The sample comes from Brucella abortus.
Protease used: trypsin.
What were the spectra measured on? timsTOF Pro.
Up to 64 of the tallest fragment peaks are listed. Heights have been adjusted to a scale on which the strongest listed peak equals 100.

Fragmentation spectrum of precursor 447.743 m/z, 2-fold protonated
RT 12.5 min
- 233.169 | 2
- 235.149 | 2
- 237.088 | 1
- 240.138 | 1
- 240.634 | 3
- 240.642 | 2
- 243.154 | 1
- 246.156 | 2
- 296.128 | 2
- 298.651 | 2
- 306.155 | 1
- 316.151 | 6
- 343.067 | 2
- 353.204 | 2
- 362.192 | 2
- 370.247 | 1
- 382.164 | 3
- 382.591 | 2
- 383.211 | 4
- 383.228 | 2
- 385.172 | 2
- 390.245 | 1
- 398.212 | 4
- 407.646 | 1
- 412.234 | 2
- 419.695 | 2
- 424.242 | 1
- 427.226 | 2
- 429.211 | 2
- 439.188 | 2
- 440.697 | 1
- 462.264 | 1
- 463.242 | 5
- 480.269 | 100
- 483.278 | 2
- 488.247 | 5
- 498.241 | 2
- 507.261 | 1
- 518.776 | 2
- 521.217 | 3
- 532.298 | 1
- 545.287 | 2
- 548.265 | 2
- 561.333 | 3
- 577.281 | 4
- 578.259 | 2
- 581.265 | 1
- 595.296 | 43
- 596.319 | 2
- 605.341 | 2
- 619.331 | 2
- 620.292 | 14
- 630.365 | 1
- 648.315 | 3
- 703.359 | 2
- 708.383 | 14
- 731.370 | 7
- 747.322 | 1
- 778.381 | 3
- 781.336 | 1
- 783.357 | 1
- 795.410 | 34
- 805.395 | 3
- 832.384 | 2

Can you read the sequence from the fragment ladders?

At charge 2+, a precursor m/z of 447.743 gives a neutral mass of 893.471 Da.

y ladder (C-terminus first), start = water + proton (19.018):
y2 246.156: +227.138 = a gap, perhaps A + R, or L/I + N, or Q + V
y3 383.211: +137.055 = H
y4 480.269: +97.058 = P
y5 595.296: +115.027 = D
y6 708.383: +113.087 = L/I
y7 795.410: +87.027 = S
Difference between MH+ and the last y ion: 99.07 = V

From these steps alone: VSLDPH[227.138]. Any L could be I.

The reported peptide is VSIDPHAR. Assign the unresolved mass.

227.138 = AR (calculated 227.138)
Whole peptide: calculated 893.472 Da, measured 893.471.

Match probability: 0.99
Interpreted peaks:
246.156  y2
383.211  y3
480.269  y4
240.634  y4++
595.296  y5
708.383  y6
795.410  y7
398.212  y7++
463.242  y4-NH3
577.281  y5-H2O
578.259  y5-NH3
778.381  y7-NH3
306.155  PHA internal
316.151  SID internal